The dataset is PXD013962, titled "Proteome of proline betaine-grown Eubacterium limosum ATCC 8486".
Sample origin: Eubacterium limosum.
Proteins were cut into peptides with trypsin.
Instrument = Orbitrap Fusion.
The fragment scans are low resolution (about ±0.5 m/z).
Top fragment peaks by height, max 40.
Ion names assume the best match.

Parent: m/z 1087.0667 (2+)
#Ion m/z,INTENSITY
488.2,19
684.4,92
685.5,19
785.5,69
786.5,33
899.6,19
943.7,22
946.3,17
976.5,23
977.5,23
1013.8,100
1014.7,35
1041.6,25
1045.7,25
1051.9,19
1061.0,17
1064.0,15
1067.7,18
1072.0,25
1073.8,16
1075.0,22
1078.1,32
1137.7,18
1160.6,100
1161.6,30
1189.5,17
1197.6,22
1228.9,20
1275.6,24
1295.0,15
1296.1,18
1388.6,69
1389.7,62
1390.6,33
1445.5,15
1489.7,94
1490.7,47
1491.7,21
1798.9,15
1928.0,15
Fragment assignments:
  488.2 y4
  684.4 y6
  785.5 y7
  1013.8 y9
  1197.6 y11
  976.5 b9
  1160.6 b11
  1275.6 b12
  1388.6 b13
  1489.7 b14
  1798.9 b17
  1928.0 b18
  1067.7 y10-NH3
  1078.1 p-H2O 2+
  685.5 y6 M+1
  786.5 y7 M+1
  1014.7 y9 M+1
  1161.6 b11 M+1
  1389.7 b13 M+1
  1490.7 b14 M+1
Assignment: DALEAFEEALAN(deam)ITPVLEVK
Estimated probability: 0.85
Error: -0.6 ppm | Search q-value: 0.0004 | Observed mass: 2172.119 Da